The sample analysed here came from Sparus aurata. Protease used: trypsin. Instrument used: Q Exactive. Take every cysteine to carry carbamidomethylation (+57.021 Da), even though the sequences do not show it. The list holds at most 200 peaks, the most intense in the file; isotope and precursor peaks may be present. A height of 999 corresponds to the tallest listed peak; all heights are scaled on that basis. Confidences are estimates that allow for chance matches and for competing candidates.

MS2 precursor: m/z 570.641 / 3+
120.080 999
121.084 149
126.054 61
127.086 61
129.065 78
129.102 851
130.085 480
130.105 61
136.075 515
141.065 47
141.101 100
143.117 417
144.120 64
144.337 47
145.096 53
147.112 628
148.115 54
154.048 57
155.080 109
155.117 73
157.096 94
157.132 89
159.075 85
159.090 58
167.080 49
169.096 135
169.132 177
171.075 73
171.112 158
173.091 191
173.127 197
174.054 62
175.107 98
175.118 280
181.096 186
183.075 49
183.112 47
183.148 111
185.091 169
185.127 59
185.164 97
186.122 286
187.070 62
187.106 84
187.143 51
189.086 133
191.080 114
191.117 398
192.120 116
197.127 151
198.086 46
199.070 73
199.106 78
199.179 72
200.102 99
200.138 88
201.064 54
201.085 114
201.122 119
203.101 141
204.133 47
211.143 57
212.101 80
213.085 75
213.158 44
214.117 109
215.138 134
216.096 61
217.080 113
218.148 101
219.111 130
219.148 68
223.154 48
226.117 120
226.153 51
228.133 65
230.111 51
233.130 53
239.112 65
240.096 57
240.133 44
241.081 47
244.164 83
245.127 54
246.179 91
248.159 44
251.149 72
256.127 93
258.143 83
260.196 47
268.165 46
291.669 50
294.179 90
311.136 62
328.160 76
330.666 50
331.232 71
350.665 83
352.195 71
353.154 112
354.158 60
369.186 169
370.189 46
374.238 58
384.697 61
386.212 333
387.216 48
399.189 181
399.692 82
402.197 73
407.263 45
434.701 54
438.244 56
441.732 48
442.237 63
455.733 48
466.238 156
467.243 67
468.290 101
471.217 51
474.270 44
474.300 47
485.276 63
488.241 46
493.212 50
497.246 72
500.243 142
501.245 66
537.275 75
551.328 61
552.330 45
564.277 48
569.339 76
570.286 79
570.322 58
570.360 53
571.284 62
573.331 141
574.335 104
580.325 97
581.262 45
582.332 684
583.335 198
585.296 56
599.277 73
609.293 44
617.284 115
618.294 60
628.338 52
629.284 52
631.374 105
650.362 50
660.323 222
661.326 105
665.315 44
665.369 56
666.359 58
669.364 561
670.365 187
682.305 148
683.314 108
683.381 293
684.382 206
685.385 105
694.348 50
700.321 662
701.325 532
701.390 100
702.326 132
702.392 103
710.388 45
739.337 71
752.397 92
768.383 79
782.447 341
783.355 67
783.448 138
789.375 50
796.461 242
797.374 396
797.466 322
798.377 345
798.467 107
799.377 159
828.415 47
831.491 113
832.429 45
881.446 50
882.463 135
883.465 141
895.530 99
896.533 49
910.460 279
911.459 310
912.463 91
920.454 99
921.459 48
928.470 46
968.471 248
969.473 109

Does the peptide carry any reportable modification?
No, none to report.

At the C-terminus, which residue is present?
Arginine, symbol R.

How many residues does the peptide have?
16 residues long.

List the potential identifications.
TTAQSQPTIISPVPNR, 90%

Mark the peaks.
- 175.107: a2
- 175.118: y1
- 185.091: b2-18
- 203.101: b2
- 256.127: b3-18
- 291.669: y5^2
- 294.179: int. PVP
- 369.186: y3-17
- 370.189: y3-17 isotope
- 386.212: y3
- 387.216: y3 isotope
- 402.197: b4
- 471.217: b5-18
- 485.276: y4
- 582.332: y5
- 583.335: y5 isotope
- 599.277: b6-18
- 617.284: b6
- 669.364: y6
- 670.365: y6 isotope
- 782.447: y7
- 783.448: y7 isotope
- 797.374: b8-18
- 798.377: b8-18 isotope
- 799.377: b8-18 2nd isotope
- 895.530: y8
- 896.533: y8 isotope
- 910.460: b9-18
- 911.459: b9-18 isotope
- 912.463: b9-18 2nd isotope
- 928.470: b9
Apparently also in the isolation window: AELRDDPIINTHLAK/3 at m/z 569.31, with y1 147.112, b2 201.085, y2 218.148, y3 331.232, y4 468.290, y5 569.339, b5 585.296, y6 683.381, b6 700.321, y7 796.461